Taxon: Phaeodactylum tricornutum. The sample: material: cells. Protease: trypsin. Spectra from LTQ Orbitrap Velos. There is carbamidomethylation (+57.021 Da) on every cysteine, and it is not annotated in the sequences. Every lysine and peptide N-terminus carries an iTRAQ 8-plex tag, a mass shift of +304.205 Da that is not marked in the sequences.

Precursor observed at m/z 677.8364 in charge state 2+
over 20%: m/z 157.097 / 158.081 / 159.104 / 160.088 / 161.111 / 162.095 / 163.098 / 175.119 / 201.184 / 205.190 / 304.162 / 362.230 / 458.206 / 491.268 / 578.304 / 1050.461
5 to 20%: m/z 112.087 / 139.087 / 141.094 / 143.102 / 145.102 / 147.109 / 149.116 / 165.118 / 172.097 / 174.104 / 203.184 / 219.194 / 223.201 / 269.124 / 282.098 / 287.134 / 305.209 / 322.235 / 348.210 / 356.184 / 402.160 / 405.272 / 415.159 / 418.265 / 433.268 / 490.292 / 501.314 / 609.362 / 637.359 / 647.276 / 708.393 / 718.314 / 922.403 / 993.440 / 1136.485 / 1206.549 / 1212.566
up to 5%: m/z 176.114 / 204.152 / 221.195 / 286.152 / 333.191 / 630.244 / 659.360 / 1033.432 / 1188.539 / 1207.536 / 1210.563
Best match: GAGFAGGNDER, confident, 99%
Mods: only the fixed ones
Calculated monoisotopic mass: 1353.6580 Da
Share of listed intensity explained: 25%
Source protein: AAA+ ATPase domain-containing protein (PHATRDRAFT_17504, B7FPI1)
Location: 304-314
Neutral mass: 1353.658 Da
Ion assignments: 304.162 is y2; 175.119 is y1; 362.230 is b1; 609.362 is a4; 922.403 is y9; 637.359 is b4; 490.292 is b3; 718.314 is y7; 647.276 is y6; 433.268 is b2; 405.272 is a2; 993.440 is y10; 287.134 is y2-NH3; 708.393 is b5; 112.087 is Imm-R-NH3; 402.160 is y3-NH3; 630.244 is y6-NH3; 286.152 is y2-H2O